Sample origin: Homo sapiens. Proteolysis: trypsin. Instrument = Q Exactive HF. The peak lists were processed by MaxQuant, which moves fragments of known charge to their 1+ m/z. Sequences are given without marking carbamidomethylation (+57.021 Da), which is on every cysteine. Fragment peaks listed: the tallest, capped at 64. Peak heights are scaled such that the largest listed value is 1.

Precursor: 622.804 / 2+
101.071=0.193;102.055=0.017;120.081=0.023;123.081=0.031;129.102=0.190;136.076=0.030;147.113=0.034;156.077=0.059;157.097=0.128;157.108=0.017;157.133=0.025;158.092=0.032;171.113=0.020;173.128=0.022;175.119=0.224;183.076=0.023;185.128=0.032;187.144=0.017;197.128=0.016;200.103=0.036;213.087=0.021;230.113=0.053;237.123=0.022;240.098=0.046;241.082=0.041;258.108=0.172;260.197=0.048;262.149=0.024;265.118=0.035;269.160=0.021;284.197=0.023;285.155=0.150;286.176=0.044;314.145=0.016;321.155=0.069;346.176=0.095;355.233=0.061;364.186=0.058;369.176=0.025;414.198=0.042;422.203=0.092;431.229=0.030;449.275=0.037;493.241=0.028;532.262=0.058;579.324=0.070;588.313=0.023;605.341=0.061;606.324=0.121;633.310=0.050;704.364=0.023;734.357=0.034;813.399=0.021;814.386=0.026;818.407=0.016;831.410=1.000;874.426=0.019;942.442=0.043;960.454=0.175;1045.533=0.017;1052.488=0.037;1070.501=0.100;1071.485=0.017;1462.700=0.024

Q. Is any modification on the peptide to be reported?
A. The answer is no.

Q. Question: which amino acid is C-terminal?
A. Arginine (R)

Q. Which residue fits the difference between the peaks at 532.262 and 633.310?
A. Observed difference: 101.048. Matching residue: threonine (T). Residue mass: 101.048.

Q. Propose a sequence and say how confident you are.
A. GVQEPTTGNWR
Estimated confidence: very high, 99%
Close rivals: none in contention

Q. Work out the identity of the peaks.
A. 175.119 [y1 +R], 532.262 [y4 +GNW], 633.310 [y5 +T], 734.357 [y6 +T], 831.410 [y7 +P], 960.454 [y8 +E], 157.097 [b2 +GV], 285.155 [b3 +Q], 414.198 [b4 +E], 157.108 [y1-H2O], 158.092 [y1-NH3], 813.399 [y7-H2O], 814.386 [y7-NH3], 942.442 [y8-H2O], 1071.485 [y9-NH3], 493.241 [b5-H2O], 1052.488 [b10-H2O], 129.102 [a2], 230.113 [int QE-CO], 240.098 [int QE-H2O], 258.108 [int QE], 101.071 [Imm-Q], 102.055 [Imm-E]

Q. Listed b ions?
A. b2, b3 and b4.

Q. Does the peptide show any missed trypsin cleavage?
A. Count: 0.